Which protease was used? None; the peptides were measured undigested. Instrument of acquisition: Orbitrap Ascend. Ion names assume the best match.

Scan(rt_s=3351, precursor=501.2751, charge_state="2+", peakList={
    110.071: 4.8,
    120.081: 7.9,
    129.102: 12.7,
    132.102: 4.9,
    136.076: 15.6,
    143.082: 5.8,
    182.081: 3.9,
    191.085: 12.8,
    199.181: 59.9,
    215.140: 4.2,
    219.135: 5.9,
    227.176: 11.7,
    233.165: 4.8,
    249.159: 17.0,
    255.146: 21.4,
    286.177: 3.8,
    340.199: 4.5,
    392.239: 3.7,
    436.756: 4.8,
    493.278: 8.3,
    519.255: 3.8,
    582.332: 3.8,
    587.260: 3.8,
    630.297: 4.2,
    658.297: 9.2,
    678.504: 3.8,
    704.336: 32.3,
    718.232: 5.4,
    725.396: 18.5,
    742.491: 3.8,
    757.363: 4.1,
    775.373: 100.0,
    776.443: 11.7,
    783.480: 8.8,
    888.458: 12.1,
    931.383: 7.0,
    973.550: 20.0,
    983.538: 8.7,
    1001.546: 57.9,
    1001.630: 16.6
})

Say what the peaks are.
775.373 [y7]; 199.181 [a2]; 1001.546 [parent]; 704.336 [y6]; 255.146 [y2]; 136.076 [Imm-Y]; 888.458 [y8]; 227.176 [b2]; 110.071 [Imm-H]; 757.363 [y7-18]; 519.255 [y4]

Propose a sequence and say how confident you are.
LLAGQTYHV, probability 0.99

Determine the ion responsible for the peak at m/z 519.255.
The annotation at m/z 519.255 is y4, which stands for the last 4 residues (TYHV), charge 1+.

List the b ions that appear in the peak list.
b2.